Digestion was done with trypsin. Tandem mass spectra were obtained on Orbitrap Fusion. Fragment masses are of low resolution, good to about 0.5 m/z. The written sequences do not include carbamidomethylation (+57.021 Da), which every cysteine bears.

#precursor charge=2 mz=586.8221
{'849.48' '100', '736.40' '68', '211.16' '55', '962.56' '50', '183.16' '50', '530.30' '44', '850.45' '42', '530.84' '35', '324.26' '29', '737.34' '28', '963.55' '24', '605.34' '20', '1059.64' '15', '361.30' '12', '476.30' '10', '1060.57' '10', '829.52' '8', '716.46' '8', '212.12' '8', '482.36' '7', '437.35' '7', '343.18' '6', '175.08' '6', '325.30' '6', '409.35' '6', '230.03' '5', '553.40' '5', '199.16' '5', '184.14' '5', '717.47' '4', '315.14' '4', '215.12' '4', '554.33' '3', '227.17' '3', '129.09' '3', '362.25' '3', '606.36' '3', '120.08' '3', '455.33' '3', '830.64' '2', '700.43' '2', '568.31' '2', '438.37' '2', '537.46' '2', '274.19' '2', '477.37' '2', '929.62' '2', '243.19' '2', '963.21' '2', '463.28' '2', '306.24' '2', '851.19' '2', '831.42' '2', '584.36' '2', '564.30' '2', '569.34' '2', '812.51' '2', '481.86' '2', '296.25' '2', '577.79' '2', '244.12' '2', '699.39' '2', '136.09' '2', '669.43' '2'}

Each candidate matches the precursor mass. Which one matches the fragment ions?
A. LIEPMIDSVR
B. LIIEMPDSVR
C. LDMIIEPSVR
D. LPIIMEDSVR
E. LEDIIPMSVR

D
In terms of matched b and y ions, the counts are 10 for A, 8 for B, 7 for C, 16 for D and 8 for E.

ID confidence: very strong, 99%
Identified fragments:
ion	m/z
y7	849.48
y6	736.40
b2	211.16
y8	962.56
a2	183.16
y9^2	530.30
y7 M+1	850.45
b3	324.26
y6 M+1	737.34
y5	605.34
y9	1059.64
y3	361.30
y4	476.30
y9 M+1	1060.57
b4	437.35
y3-H2O	343.18
y1	175.08
a4	409.35
y3 M+1	362.25
y5 M+1	606.36
b5	568.31
b4 M+1	438.37
y2	274.19
y4 M+1	477.37
b3-H2O	306.24
b7	812.51
a3	296.25